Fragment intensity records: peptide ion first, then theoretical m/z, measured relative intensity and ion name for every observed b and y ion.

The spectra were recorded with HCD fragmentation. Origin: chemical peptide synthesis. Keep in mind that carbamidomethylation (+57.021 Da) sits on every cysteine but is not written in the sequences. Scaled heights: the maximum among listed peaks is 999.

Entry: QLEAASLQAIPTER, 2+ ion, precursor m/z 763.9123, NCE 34
#1 m/z: 175.119 | height: 220 | label: y1
#2 m/z: 242.150 | height: 190 | label: b2
#3 m/z: 304.162 | height: 30 | label: y2
#4 m/z: 371.193 | height: 130 | label: b3
#5 m/z: 405.209 | height: 30 | label: y3
#6 m/z: 442.230 | height: 80 | label: b4
#7 m/z: 502.262 | height: 999 | label: y4
#8 m/z: 600.299 | height: 30 | label: b6
#9 m/z: 615.346 | height: 190 | label: y5
#10 m/z: 686.383 | height: 320 | label: y6
#11 m/z: 713.383 | height: 10 | label: b7
#12 m/z: 814.442 | height: 380 | label: y7
#13 m/z: 927.526 | height: 270 | label: y8
#14 m/z: 1014.558 | height: 569 | label: y9
#15 m/z: 1085.595 | height: 360 | label: y10
#16 m/z: 1156.632 | height: 340 | label: y11
#17 m/z: 1285.675 | height: 440 | label: y12
#18 m/z: 1398.759 | height: 30 | label: y13

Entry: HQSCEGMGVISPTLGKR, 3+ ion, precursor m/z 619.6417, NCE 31
#1 m/z: 175.119 | height: 122 | label: y1
#2 m/z: 257.097 | height: 33 | label: b4++
#3 m/z: 266.125 | height: 100 | label: b2
#4 m/z: 321.619 | height: 33 | label: b5++
#5 m/z: 336.214 | height: 366 | label: y6++
#6 m/z: 350.129 | height: 78 | label: b6++
#7 m/z: 360.235 | height: 111 | label: y3
#8 m/z: 379.730 | height: 322 | label: y7++
#9 m/z: 415.650 | height: 44 | label: b7++
#10 m/z: 436.272 | height: 111 | label: y8++
#11 m/z: 444.160 | height: 255 | label: b8++
#12 m/z: 473.319 | height: 89 | label: y4
#13 m/z: 485.806 | height: 11 | label: y9++
#14 m/z: 493.695 | height: 89 | label: b9++
#15 m/z: 513.187 | height: 11 | label: b4
#16 m/z: 514.317 | height: 44 | label: y10++
#17 m/z: 550.237 | height: 11 | label: b10++
#18 m/z: 574.367 | height: 122 | label: y5
#19 m/z: 593.753 | height: 55 | label: b11++
#20 m/z: 642.230 | height: 55 | label: b5
#21 m/z: 671.420 | height: 899 | label: y6
#22 m/z: 699.252 | height: 255 | label: b6
#23 m/z: 758.452 | height: 999 | label: y7
#24 m/z: 796.400 | height: 44 | label: y15++
#25 m/z: 830.292 | height: 133 | label: b7
#26 m/z: 860.429 | height: 44 | label: y16++
#27 m/z: 871.536 | height: 588 | label: y8
#28 m/z: 887.313 | height: 733 | label: b8
#29 m/z: 970.604 | height: 22 | label: y9
#30 m/z: 986.382 | height: 644 | label: b9
#31 m/z: 1027.626 | height: 122 | label: y10
#32 m/z: 1099.466 | height: 89 | label: b10
#33 m/z: 1186.498 | height: 33 | label: b11

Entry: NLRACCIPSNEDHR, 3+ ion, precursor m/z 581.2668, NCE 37
#1 m/z: 175.119 | height: 250 | label: y1
#2 m/z: 228.134 | height: 40 | label: b2
#3 m/z: 308.155 | height: 70 | label: b5++
#4 m/z: 312.178 | height: 919 | label: y2
#5 m/z: 379.165 | height: 20 | label: y6++
#6 m/z: 384.235 | height: 60 | label: b3
#7 m/z: 388.171 | height: 40 | label: b6++
#8 m/z: 427.205 | height: 40 | label: y3
#9 m/z: 427.691 | height: 100 | label: y7++
#10 m/z: 455.272 | height: 70 | label: b4
#11 m/z: 556.247 | height: 40 | label: y4
#12 m/z: 615.303 | height: 320 | label: b5
#13 m/z: 670.290 | height: 100 | label: y5
#14 m/z: 757.322 | height: 290 | label: y6
#15 m/z: 757.833 | height: 10 | label: y12++
#16 m/z: 775.334 | height: 519 | label: b6
#17 m/z: 854.375 | height: 999 | label: y7
#18 m/z: 888.418 | height: 110 | label: b7
#19 m/z: 967.459 | height: 20 | label: y8

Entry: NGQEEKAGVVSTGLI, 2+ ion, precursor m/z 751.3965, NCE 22
#1 m/z: 132.102 | height: 51 | label: y1
#2 m/z: 245.186 | height: 220 | label: y2
#3 m/z: 300.130 | height: 203 | label: b3
#4 m/z: 302.207 | height: 119 | label: y3
#5 m/z: 403.255 | height: 203 | label: y4
#6 m/z: 429.173 | height: 119 | label: b4
#7 m/z: 490.287 | height: 491 | label: y5
#8 m/z: 506.757 | height: 119 | label: b10++
#9 m/z: 550.273 | height: 152 | label: b11++
#10 m/z: 558.215 | height: 135 | label: b5
#11 m/z: 589.356 | height: 288 | label: y6
#12 m/z: 629.307 | height: 999 | label: b13++
#13 m/z: 685.849 | height: 847 | label: b14++
#14 m/z: 757.348 | height: 119 | label: b7
#15 m/z: 814.369 | height: 85 | label: b8
#16 m/z: 913.437 | height: 474 | label: b9
#17 m/z: 944.578 | height: 102 | label: y10
#18 m/z: 1012.506 | height: 880 | label: b10
#19 m/z: 1073.620 | height: 135 | label: y11
#20 m/z: 1099.538 | height: 237 | label: b11
#21 m/z: 1200.585 | height: 203 | label: b12
#22 m/z: 1202.663 | height: 119 | label: y12
#23 m/z: 1257.607 | height: 322 | label: b13

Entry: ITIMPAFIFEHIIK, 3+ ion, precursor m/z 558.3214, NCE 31
#1 m/z: 147.113 | height: 80 | label: y1
#2 m/z: 187.144 | height: 460 | label: y3++
#3 m/z: 215.139 | height: 480 | label: b2
#4 m/z: 260.197 | height: 90 | label: y2
#5 m/z: 328.223 | height: 30 | label: b3
#6 m/z: 373.281 | height: 30 | label: y3
#7 m/z: 393.729 | height: 20 | label: y6++
#8 m/z: 450.271 | height: 30 | label: y7++
#9 m/z: 459.264 | height: 20 | label: b4
#10 m/z: 510.340 | height: 70 | label: y4
#11 m/z: 523.805 | height: 60 | label: y8++
#12 m/z: 559.324 | height: 40 | label: y9++
#13 m/z: 607.850 | height: 999 | label: y10++
#14 m/z: 627.353 | height: 30 | label: b6
#15 m/z: 639.382 | height: 80 | label: y5
#16 m/z: 673.370 | height: 340 | label: y11++
#17 m/z: 729.913 | height: 30 | label: y12++
#18 m/z: 774.422 | height: 20 | label: b7
#19 m/z: 780.436 | height: 40 | label: y13++
#20 m/z: 786.451 | height: 280 | label: y6
#21 m/z: 899.535 | height: 160 | label: y7
#22 m/z: 1046.603 | height: 170 | label: y8
#23 m/z: 1117.641 | height: 80 | label: y9
#24 m/z: 1214.693 | height: 330 | label: y10
#25 m/z: 1345.734 | height: 40 | label: y11

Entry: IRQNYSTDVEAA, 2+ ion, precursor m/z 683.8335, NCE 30
#1 m/z: 161.092 | height: 350 | label: y2
#2 m/z: 270.192 | height: 40 | label: b2
#3 m/z: 290.135 | height: 80 | label: y3
#4 m/z: 381.698 | height: 80 | label: b6++
#5 m/z: 489.736 | height: 579 | label: b8++
#6 m/z: 512.294 | height: 60 | label: b4
#7 m/z: 539.270 | height: 100 | label: b9++
#8 m/z: 603.791 | height: 80 | label: b10++
#9 m/z: 639.310 | height: 20 | label: b11++
#10 m/z: 675.357 | height: 280 | label: b5
#11 m/z: 762.389 | height: 130 | label: b6
#12 m/z: 863.437 | height: 120 | label: b7
#13 m/z: 978.464 | height: 999 | label: b8
#14 m/z: 1077.532 | height: 410 | label: b9
#15 m/z: 1206.575 | height: 410 | label: b10

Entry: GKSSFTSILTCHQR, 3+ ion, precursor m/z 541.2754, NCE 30
#1 m/z: 175.119 | height: 140 | label: y1
#2 m/z: 186.124 | height: 509 | label: b2
#3 m/z: 273.156 | height: 60 | label: b3
#4 m/z: 300.637 | height: 30 | label: y4++
#5 m/z: 303.178 | height: 190 | label: y2
#6 m/z: 351.161 | height: 160 | label: y5++
#7 m/z: 407.703 | height: 160 | label: y6++
#8 m/z: 440.236 | height: 210 | label: y3
#9 m/z: 464.245 | height: 80 | label: y7++
#10 m/z: 507.761 | height: 140 | label: y8++
#11 m/z: 558.285 | height: 220 | label: y9++
#12 m/z: 600.267 | height: 420 | label: y4
#13 m/z: 631.819 | height: 150 | label: y10++
#14 m/z: 675.335 | height: 190 | label: y11++
#15 m/z: 695.336 | height: 160 | label: b7
#16 m/z: 701.315 | height: 999 | label: y5
#17 m/z: 718.851 | height: 769 | label: y12++
#18 m/z: 808.420 | height: 170 | label: b8
#19 m/z: 814.399 | height: 769 | label: y6
#20 m/z: 927.483 | height: 230 | label: y7
#21 m/z: 1014.515 | height: 260 | label: y8
#22 m/z: 1115.563 | height: 150 | label: y9

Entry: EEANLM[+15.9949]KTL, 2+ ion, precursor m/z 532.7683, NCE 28
#1 m/z: 132.102 | height: 869 | label: y1
#2 m/z: 233.150 | height: 619 | label: y2
#3 m/z: 259.092 | height: 815 | label: b2
#4 m/z: 311.186 | height: 43 | label: y5++
#5 m/z: 330.130 | height: 130 | label: b3
#6 m/z: 361.245 | height: 901 | label: y3
#7 m/z: 368.207 | height: 98 | label: y6++
#8 m/z: 403.726 | height: 141 | label: y7++
#9 m/z: 444.173 | height: 65 | label: b4
#10 m/z: 467.221 | height: 98 | label: b8++
#11 m/z: 508.280 | height: 999 | label: y4
#12 m/z: 557.257 | height: 152 | label: b5
#13 m/z: 621.364 | height: 727 | label: y5
#14 m/z: 704.292 | height: 98 | label: b6
#15 m/z: 735.407 | height: 652 | label: y6
#16 m/z: 806.444 | height: 956 | label: y7
#17 m/z: 832.387 | height: 54 | label: b7
#18 m/z: 933.435 | height: 217 | label: b8

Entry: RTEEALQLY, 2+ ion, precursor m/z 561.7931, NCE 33
#1 m/z: 182.081 | height: 420 | label: y1
#2 m/z: 294.143 | height: 60 | label: b5++
#3 m/z: 295.165 | height: 260 | label: y2
#4 m/z: 350.685 | height: 80 | label: b6++
#5 m/z: 387.199 | height: 30 | label: b3
#6 m/z: 414.714 | height: 10 | label: b7++
#7 m/z: 471.256 | height: 20 | label: b8++
#8 m/z: 516.241 | height: 140 | label: b4
#9 m/z: 587.278 | height: 759 | label: b5
#10 m/z: 700.362 | height: 549 | label: b6
#11 m/z: 828.421 | height: 999 | label: b7
#12 m/z: 941.505 | height: 130 | label: b8

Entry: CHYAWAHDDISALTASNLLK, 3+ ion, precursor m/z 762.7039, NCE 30
#1 m/z: 147.113 | height: 428 | label: y1
#2 m/z: 244.166 | height: 95 | label: y4++
#3 m/z: 260.197 | height: 95 | label: y2
#4 m/z: 298.097 | height: 619 | label: b2
#5 m/z: 461.160 | height: 143 | label: b3
#6 m/z: 521.203 | height: 143 | label: b8++
#7 m/z: 574.356 | height: 143 | label: y5
#8 m/z: 578.717 | height: 999 | label: b9++
#9 m/z: 635.259 | height: 333 | label: b10++
#10 m/z: 645.393 | height: 143 | label: y6
#11 m/z: 678.775 | height: 143 | label: b11++
#12 m/z: 714.294 | height: 333 | label: b12++
#13 m/z: 746.441 | height: 523 | label: y7
#14 m/z: 749.399 | height: 285 | label: y14++
#15 m/z: 770.836 | height: 143 | label: b13++
#16 m/z: 784.918 | height: 95 | label: y15++
#17 m/z: 789.314 | height: 190 | label: b6
#18 m/z: 859.525 | height: 333 | label: y8
#19 m/z: 913.476 | height: 143 | label: y17++
#20 m/z: 930.562 | height: 333 | label: y9
#21 m/z: 995.007 | height: 143 | label: y18++
#22 m/z: 1017.594 | height: 666 | label: y10
#23 m/z: 1360.732 | height: 238 | label: y13

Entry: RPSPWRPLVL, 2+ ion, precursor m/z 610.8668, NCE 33
#1 m/z: 132.102 | height: 200 | label: y1
#2 m/z: 231.170 | height: 160 | label: y2
#3 m/z: 254.161 | height: 110 | label: b2
#4 m/z: 341.193 | height: 120 | label: b3
#5 m/z: 390.717 | height: 440 | label: b6++
#6 m/z: 441.307 | height: 100 | label: y4
#7 m/z: 495.785 | height: 120 | label: b8++
#8 m/z: 545.319 | height: 390 | label: b9++
#9 m/z: 624.325 | height: 160 | label: b5
#10 m/z: 880.540 | height: 290 | label: y7
#11 m/z: 967.572 | height: 210 | label: y8
#12 m/z: 1064.625 | height: 999 | label: y9

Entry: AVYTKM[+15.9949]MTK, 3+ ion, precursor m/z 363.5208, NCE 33
#1 m/z: 147.113 | height: 999 | label: y1
#2 m/z: 171.113 | height: 529 | label: b2
#3 m/z: 248.160 | height: 646 | label: y2
#4 m/z: 327.669 | height: 132 | label: y5++
#5 m/z: 378.193 | height: 485 | label: y6++
#6 m/z: 379.201 | height: 500 | label: y3
#7 m/z: 459.725 | height: 367 | label: y7++
#8 m/z: 526.236 | height: 735 | label: y4
#9 m/z: 654.331 | height: 632 | label: y5
#10 m/z: 755.379 | height: 793 | label: y6

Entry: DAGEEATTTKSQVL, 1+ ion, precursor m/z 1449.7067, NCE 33
#1 m/z: 187.071 | height: 240 | label: b2
#2 m/z: 244.093 | height: 80 | label: b3
#3 m/z: 359.229 | height: 40 | label: y3
#4 m/z: 373.135 | height: 280 | label: b4
#5 m/z: 502.178 | height: 390 | label: b5
#6 m/z: 573.215 | height: 679 | label: b6
#7 m/z: 574.356 | height: 999 | label: y5
#8 m/z: 674.263 | height: 629 | label: b7
#9 m/z: 675.404 | height: 529 | label: y6
#10 m/z: 775.310 | height: 210 | label: b8
#11 m/z: 776.451 | height: 370 | label: y7
#12 m/z: 876.358 | height: 170 | label: b9
#13 m/z: 877.499 | height: 280 | label: y8
#14 m/z: 948.536 | height: 160 | label: y9
#15 m/z: 1004.453 | height: 140 | label: b10
#16 m/z: 1077.579 | height: 80 | label: y10
#17 m/z: 1091.485 | height: 779 | label: b11
#18 m/z: 1219.544 | height: 629 | label: b12
#19 m/z: 1263.643 | height: 70 | label: y12
#20 m/z: 1318.612 | height: 410 | label: b13
#21 m/z: 1334.680 | height: 60 | label: y13

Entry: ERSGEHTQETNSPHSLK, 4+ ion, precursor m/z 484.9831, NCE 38
#1 m/z: 147.113 | height: 410 | label: y1
#2 m/z: 242.648 | height: 60 | label: y4++
#3 m/z: 260.197 | height: 90 | label: y2
#4 m/z: 286.151 | height: 60 | label: b2
#5 m/z: 291.174 | height: 150 | label: y5++
#6 m/z: 347.229 | height: 480 | label: y3
#7 m/z: 348.657 | height: 440 | label: b6++
#8 m/z: 373.183 | height: 20 | label: b3
#9 m/z: 399.180 | height: 300 | label: b7++
#10 m/z: 430.204 | height: 130 | label: b4
#11 m/z: 452.864 | height: 30 | label: b12+++
#12 m/z: 463.210 | height: 430 | label: b8++
#13 m/z: 484.288 | height: 440 | label: y4
#14 m/z: 522.250 | height: 30 | label: y14+++
#15 m/z: 527.731 | height: 529 | label: b9++
#16 m/z: 530.901 | height: 30 | label: b14+++
#17 m/z: 559.247 | height: 999 | label: b5
#18 m/z: 578.255 | height: 220 | label: b10++
#19 m/z: 581.341 | height: 480 | label: y5
#20 m/z: 635.276 | height: 250 | label: b11++
#21 m/z: 678.792 | height: 240 | label: b12++
#22 m/z: 696.306 | height: 380 | label: b6
#23 m/z: 727.319 | height: 40 | label: b13++
#24 m/z: 782.416 | height: 70 | label: y7
#25 m/z: 797.354 | height: 140 | label: b7
#26 m/z: 883.463 | height: 70 | label: y8
#27 m/z: 925.412 | height: 50 | label: b8
#28 m/z: 1012.506 | height: 40 | label: y9
#29 m/z: 1054.455 | height: 30 | label: b9